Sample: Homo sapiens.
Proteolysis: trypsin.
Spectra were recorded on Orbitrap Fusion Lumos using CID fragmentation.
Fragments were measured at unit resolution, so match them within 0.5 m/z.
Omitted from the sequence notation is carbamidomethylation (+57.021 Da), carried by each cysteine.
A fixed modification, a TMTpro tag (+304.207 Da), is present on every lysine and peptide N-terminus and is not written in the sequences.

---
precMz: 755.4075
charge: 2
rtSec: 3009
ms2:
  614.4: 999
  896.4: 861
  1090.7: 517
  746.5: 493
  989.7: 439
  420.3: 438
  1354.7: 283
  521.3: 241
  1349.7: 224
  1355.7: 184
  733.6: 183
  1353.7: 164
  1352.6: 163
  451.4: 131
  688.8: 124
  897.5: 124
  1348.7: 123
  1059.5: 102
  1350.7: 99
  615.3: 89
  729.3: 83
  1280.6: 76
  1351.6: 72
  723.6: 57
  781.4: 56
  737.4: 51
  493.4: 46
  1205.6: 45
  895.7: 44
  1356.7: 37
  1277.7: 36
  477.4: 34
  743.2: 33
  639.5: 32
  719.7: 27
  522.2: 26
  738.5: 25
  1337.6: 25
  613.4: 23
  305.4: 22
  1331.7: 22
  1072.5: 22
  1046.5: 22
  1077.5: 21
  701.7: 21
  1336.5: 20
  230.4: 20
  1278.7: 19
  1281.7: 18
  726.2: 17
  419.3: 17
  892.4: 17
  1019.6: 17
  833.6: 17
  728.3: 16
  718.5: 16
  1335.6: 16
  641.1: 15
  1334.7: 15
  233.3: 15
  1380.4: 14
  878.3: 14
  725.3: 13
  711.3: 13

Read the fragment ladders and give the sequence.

Neutral mass 1508.800 Da (precursor m/z 755.4075, 2+).

y series, read from the C-terminus, beginning at water plus a proton (19.018):
y1 451.4: +432.4 = K(+304.21)
y2 614.4: +163.0 = Y
y3 729.3: +114.9 = D
y5 989.7: +260.4 = possibly E + M, or F + L/I, or L/I + M(+15.99), or P + Y (order not shown)
y6 1090.7: +101.0 = T
MH+ minus the last y ion: 419.1 = D with the terminal +304.21

b series, N-terminal end first, starting from the mass of a proton (1.007):
b1 420.3: +419.3 = D with the terminal +304.21
b2 521.3: +101.0 = T
b4 781.4: +260.1 = possibly E + M, or F + L/I, or L/I + M(+15.99), or P + Y (order not shown)
b5 896.4: +115.0 = D
b6 1059.5: +163.1 = Y
Going from the last b ion to the whole peptide (MH+ minus water): 432.3 = K(+304.21)

These steps get as far as DT<260.1>DYK, leaving the gaps open.

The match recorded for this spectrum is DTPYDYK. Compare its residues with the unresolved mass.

PY accounts for the 260.1 gap (calc. 260.116).
The whole peptide comes to 1508.801 Da, against 1508.800 measured.

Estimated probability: 99%
Labelled peaks:
b1	420.3
y1	451.4
a2	493.4
b2	521.3
b2 13C	522.2
y2	614.4
y2 13C	615.3
y3	729.3
p-H2O(2+)	746.5
b4	781.4
b5	896.4
b5 13C	897.5
y5	989.7
b6	1059.5
y6-H2O	1072.5
y6	1090.7